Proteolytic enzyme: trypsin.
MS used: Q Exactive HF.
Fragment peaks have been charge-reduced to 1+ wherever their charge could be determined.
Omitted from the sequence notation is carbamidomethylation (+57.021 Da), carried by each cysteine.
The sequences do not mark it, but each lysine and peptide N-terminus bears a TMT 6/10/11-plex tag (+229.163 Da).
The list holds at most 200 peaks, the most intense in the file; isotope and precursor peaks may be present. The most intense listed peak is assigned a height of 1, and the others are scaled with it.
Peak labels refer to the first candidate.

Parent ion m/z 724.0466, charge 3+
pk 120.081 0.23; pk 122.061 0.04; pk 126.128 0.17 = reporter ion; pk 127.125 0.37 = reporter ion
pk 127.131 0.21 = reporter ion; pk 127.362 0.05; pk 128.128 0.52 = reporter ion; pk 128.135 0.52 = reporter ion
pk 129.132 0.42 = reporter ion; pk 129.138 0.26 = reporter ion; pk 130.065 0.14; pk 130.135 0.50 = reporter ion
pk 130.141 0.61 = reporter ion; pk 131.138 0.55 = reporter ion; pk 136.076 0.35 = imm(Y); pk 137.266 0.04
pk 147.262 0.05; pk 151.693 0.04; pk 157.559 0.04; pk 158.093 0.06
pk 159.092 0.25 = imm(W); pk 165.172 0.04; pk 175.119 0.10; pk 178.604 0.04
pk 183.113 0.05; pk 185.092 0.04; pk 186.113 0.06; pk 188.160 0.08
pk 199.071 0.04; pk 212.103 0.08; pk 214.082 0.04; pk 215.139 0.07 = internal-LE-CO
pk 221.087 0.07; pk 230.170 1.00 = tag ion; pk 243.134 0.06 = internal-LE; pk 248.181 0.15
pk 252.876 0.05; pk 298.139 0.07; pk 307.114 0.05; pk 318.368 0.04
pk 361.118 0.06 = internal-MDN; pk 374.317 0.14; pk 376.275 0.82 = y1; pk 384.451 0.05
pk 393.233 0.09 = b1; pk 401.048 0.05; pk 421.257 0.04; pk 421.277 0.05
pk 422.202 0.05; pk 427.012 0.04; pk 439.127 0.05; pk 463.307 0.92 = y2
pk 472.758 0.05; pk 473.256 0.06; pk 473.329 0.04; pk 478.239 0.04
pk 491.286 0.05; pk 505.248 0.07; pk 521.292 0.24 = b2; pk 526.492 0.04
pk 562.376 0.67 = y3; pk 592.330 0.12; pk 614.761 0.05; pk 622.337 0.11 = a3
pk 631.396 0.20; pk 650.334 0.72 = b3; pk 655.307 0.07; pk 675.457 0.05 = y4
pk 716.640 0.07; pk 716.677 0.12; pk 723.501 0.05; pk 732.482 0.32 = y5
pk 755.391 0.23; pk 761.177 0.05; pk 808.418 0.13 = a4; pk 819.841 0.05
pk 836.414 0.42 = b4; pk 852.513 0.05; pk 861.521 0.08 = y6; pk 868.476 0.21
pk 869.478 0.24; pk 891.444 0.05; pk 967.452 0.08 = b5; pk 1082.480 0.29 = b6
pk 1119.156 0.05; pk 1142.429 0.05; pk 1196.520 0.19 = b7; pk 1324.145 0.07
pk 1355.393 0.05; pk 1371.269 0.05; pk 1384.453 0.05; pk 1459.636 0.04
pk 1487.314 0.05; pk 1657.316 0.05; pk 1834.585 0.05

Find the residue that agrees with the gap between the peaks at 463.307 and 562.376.
Here the gap is 99.069, a match for valine (V) with its residue mass of 99.068.

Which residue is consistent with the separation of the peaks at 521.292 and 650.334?
The peaks are 129.042 apart, matching glutamate (E) with residue mass 129.043.

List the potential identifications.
{"YQEWMDNLEGIVSK": "99%"}

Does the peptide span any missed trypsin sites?
There are none.

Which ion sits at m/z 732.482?
m/z 732.482 is identified as y5, representing the last 5 residues (GIVSK), charge 1+.

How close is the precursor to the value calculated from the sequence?
Error in ppm: -0.1 (calculated m/z 724.0467).